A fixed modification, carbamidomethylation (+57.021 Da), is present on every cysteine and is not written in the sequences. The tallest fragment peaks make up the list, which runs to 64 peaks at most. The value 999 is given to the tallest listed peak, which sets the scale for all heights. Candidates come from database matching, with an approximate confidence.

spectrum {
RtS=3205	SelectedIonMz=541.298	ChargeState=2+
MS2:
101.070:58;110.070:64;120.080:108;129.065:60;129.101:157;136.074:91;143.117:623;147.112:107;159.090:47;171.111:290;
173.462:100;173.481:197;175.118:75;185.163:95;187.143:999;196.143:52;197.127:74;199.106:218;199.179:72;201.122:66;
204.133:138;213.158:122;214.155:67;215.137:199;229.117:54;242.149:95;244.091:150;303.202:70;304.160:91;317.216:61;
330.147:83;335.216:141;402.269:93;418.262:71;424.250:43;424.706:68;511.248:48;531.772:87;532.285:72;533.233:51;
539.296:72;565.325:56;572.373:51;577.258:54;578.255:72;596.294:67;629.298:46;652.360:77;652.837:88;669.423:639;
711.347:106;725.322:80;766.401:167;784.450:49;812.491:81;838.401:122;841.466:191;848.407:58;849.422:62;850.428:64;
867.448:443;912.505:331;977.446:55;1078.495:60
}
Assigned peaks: 147.11 is y1, 204.13 is y2, 317.22 is y3, 418.26 is y4, 565.33 is y5, 652.36 is y6, 766.40 is y7, 867.45 is y8, 215.14 is b2, 129.10 is y1-H2O, 850.43 is y8-NH3, 197.13 is b2-H2O, 187.14 is a2, 532.29 is prec-H2O^2, 120.08 is imm(F)
Shortlist:
- TLTNSFTIGK: very strong
Mods: none | Theoretical neutral mass: 1080.5815 Da | Explained intensity: 33% | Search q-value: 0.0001 | From protein: Fatty acid-binding protein 10-A, liver basic (H4Q32_017136, A0ABQ8LW35) | Protein's organism: Labeo rohita | Neutral mass: 1080.581 Da | Residues the ladder does not order: T1-L2
Likely interfering peptide: GLAGDPGIVGVK (2+), giving 171.11 is b2, 242.15 is b3, 303.20 is y3, 402.27 is y4, 511.25 is b6, 572.37 is y6, 669.42 is y7, 784.45 is y8, 841.47 is y9, 912.51 is y10

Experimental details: The sample originates from Labeo rohita. Recorded for this sample: material: intestine tissue; treatment: vehicle (PBS injection); time: 48 hours post infection. Enzyme: trypsin. The spectra come from Orbitrap Fusion, and fragmentation was by HCD.